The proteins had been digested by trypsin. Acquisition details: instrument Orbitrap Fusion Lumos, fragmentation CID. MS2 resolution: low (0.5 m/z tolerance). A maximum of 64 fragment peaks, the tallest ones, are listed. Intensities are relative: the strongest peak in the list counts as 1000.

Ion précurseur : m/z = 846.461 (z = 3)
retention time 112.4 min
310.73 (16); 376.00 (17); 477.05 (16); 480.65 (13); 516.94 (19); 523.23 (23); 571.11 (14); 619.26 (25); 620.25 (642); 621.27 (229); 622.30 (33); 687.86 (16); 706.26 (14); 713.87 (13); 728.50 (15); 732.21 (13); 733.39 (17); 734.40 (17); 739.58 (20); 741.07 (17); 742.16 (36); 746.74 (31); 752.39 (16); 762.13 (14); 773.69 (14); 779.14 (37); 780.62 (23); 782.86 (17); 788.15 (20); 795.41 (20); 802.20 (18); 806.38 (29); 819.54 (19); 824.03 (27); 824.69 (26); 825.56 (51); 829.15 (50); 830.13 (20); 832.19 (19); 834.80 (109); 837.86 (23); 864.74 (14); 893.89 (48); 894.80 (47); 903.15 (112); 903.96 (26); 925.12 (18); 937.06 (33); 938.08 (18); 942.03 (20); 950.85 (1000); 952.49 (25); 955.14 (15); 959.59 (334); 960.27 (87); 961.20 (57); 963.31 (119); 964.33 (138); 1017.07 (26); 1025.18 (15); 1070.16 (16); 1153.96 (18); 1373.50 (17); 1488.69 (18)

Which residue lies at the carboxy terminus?
That is lysine (K).

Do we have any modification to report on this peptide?
Yes, the peptide carries a TMT 6/10/11-plex tag on the N-terminus and a TMT 6/10/11-plex tag on K18.

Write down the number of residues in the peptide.
Number of residues: 18.

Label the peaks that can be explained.
523.23	y2
620.25	y3
739.58	y11^2
788.15	y12^2
837.86	y13^2
1017.07	y16^2
963.31	b6
903.15	b14^2
959.59	b15^2
960.27	y15-NH3^2
893.89	b14-H2O^2
950.85	b15-H2O^2
621.27	y3 iso1

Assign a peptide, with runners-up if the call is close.
[TMT6plex]-QFPDFVPVDVNTDTIPFK[TMT6plex], probability 0.99

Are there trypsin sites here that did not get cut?
None were missed.

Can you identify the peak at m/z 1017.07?
The ion at m/z 1017.07 is y16^2, corresponding to the last 16 residues (PDFVPVDVNTDTIPFK), charge 2+.